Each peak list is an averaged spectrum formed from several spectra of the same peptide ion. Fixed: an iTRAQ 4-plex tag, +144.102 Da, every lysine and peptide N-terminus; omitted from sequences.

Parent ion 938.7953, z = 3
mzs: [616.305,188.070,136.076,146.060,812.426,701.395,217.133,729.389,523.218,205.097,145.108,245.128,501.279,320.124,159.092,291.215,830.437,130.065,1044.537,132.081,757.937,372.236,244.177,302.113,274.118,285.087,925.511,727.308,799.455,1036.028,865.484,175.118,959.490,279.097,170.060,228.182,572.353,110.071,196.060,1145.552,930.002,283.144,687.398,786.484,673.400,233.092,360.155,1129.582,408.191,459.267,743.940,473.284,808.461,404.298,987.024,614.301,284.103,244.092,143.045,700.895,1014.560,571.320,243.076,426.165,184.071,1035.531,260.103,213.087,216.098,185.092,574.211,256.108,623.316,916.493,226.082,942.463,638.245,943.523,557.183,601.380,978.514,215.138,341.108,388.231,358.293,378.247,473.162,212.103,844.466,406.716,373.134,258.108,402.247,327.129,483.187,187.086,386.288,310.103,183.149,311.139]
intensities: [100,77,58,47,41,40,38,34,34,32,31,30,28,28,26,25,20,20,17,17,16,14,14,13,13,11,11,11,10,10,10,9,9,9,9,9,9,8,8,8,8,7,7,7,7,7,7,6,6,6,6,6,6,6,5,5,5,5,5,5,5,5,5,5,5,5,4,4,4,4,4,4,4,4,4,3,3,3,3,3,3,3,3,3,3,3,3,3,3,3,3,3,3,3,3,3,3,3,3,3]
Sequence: VQEDLTIADKITNENDPFYDW
Probability: 99%
Mods: only the fixed ones | Share of listed intensity explained: 67% | Bonds covered: 19 of 20 | Order not fixed by the main ion series: P17-F18
Fragment matches: 136.076 (Imm-Y) | 145.108 (tag ion) | 159.092 (Imm-W) | 185.092 (internal DP-CO) | 187.086 (y1-H2O) | 205.097 (y1) | 213.087 (internal DP) | 215.138 (internal LT) | 216.098 (internal TN) | 217.133 (internal PF-CO) | 226.082 (internal NE-H2O) | 244.092 (internal NE) | 244.177 (b1) | 245.128 (internal PF) | 258.108 (internal QE) | 279.097 (internal YD) | 283.144 (internal FY-CO) | 302.113 (y2-H2O) | 311.139 (internal FY) | 320.124 (y2) | 327.129 (internal NDP) | 358.293 (internal KI-CO) | 360.155 (internal DPF) | 372.236 (b2) | 373.134 (internal QED) | 386.288 (internal KI) | 388.231 (internal DK) | 408.191 (internal PFY) | 426.165 (internal FYD) | 459.267 (internal ADK) | 473.162 (internal NEND) | 473.284 (a3) | 483.187 (y3) | 501.279 (b3) | 523.218 (internal DPFY) | 572.353 (internal IADK) | 601.380 (internal KITN) | 616.305 (b4) | 701.395 (b10^2+) | 727.308 (y5) | 729.389 (b5) | 757.937 (b11^2+) | 799.455 (b12-H2O^2+) | 808.461 (b12^2+) | 812.426 (b6-H2O) | 830.437 (b6) | 865.484 (b13^2+) | 925.511 (b7-H2O) | 930.002 (b14^2+) | 943.523 (b7) | 978.514 (b15-NH3^2+) | 987.024 (b15^2+) | 1014.560 (b8) | 1035.531 (b16-H2O^2+) | 1036.028 (b16-NH3^2+) | 1044.537 (b16^2+) | 1129.582 (b9)

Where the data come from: The sample was prepared from Plasmodium falciparum. Fragmentation: HCD.